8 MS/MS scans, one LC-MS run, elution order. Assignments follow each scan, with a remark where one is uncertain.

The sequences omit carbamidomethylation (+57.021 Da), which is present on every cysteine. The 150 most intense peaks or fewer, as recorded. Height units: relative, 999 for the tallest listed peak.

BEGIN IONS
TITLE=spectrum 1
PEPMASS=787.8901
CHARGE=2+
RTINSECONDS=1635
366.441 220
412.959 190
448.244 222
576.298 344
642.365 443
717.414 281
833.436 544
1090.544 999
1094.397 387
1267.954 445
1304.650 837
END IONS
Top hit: GAAADVEQGTVQVSDK
Match probability: 0.90
Peak labels: y4 (448.244); y5 (576.298); y8 (833.436); y10 (1090.544); y12 (1304.650)

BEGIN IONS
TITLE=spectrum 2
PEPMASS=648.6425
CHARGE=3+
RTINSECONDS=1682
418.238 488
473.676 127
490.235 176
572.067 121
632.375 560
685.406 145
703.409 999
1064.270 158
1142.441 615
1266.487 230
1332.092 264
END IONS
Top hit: KDM(+15.99)VSSM(+15.99)ESDVATIGSVR
Match probability: 0.90
Peak labels: y4 (418.238); y6 (632.375); y7 (703.409); b4 (490.235); b10 (1142.441); y7-H2O (685.406)

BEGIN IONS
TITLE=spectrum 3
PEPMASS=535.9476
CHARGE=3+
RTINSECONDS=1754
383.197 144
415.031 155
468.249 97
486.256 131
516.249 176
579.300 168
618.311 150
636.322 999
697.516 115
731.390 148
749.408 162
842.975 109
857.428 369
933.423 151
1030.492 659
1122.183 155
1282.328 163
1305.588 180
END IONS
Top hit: LKDEIEEIGTETTK
Match probability: 0.90
Peak labels: y5 (579.300); y6 (636.322); y7 (749.408); b4 (486.256); b7 (857.428); y6-H2O (618.311); y7-H2O (731.390); b4-H2O (468.249)

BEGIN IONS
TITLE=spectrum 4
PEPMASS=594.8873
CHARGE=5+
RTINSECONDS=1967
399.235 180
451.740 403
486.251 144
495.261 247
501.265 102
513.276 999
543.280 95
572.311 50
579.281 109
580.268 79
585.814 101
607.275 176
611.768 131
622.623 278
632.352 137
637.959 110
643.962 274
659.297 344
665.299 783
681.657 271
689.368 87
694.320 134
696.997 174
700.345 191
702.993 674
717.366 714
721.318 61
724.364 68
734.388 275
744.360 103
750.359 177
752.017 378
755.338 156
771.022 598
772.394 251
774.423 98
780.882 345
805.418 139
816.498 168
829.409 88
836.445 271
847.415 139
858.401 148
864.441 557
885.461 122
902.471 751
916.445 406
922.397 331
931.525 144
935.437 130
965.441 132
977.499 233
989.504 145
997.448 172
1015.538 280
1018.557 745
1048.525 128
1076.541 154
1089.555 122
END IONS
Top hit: RLENFGFIQFRPGGEYHSNNPEM(+15.99)SK
Match probability: 0.90
Peak labels: y5 (607.275); y6 (721.318); y8 (922.397); y10^2 (611.768); y17^2 (997.448); y17^3 (665.299); y18^3 (702.993); y19^3 (752.017); y20^3 (771.022); b3 (399.235); b4 (513.276); b6 (717.366); b7 (864.441); y5-CH4SO (543.280); y8-CH4SO (858.401); y17-CH4SO^2 (965.441); b4-H2O (495.261); b6-NH3 (700.345); b7-NH3 (847.415); a6 (689.368); a7 (836.445)

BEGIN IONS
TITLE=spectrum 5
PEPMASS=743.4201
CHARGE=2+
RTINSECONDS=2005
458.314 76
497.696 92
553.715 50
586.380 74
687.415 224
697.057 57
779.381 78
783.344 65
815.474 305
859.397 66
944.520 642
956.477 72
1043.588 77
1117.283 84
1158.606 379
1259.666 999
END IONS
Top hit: ILTDVEQTQALVR
Match probability: 0.99
Peak labels: y4 (458.314); y5 (586.380); y6 (687.415); y7 (815.474); y8 (944.520); y9 (1043.588); y10 (1158.606); y11 (1259.666)

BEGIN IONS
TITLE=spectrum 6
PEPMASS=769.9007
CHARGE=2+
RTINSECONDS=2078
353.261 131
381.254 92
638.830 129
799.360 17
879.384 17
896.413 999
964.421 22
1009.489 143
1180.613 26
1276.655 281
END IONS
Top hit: YVPGLIPSTYGSER
Match probability: 0.90
Peak labels: y7 (799.360); y8 (896.413); y9 (1009.489); y12 (1276.655); y12^2 (638.830); y8-NH3 (879.384)

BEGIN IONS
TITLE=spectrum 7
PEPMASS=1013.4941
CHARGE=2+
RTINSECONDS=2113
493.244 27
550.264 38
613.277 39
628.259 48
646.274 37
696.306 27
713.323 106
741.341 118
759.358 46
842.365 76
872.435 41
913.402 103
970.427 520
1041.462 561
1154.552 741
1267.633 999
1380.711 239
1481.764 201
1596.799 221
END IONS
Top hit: TAEQDTIILAGAEYGSGSSR
Match probability: 0.99
Peak labels: y5 (493.244); y6 (550.264); y7 (713.323); y8 (842.365); y9 (913.402); y10 (970.427); y11 (1041.462); y12 (1154.552); y13 (1267.633); y14 (1380.711); y15 (1481.764); y16 (1596.799); b6 (646.274); b7 (759.358); b8 (872.435); y7-NH3 (696.306); b6-H2O (628.259); b7-H2O (741.341)

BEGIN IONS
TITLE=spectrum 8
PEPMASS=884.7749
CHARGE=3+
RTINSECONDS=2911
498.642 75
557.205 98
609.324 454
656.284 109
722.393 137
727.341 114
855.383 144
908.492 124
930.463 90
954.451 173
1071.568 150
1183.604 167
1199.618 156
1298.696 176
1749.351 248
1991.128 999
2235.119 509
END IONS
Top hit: DVWPSNEEVAQVVQYSVLPSMFK
Match probability: 0.60
Peak labels: y6 (722.393); y8 (908.492); y9 (1071.568); y10 (1199.618); y11 (1298.696); y20-NH3 (2235.119)

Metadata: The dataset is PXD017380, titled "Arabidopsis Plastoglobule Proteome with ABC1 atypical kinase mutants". The material is from Arabidopsis thaliana. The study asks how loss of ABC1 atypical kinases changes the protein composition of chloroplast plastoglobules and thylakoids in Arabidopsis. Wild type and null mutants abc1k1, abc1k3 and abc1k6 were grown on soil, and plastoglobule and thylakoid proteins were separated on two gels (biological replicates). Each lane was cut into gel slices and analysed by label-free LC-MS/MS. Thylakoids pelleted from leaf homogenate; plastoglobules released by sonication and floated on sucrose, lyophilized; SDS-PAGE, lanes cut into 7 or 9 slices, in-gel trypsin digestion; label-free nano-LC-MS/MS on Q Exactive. Conditions of this sample: strain: Col-0; time: 2.5 weeks growth; medium: soil, 16 hour photoperiod. The enzyme used for digestion was trypsin. Tandem mass spectra were obtained on Q Exactive.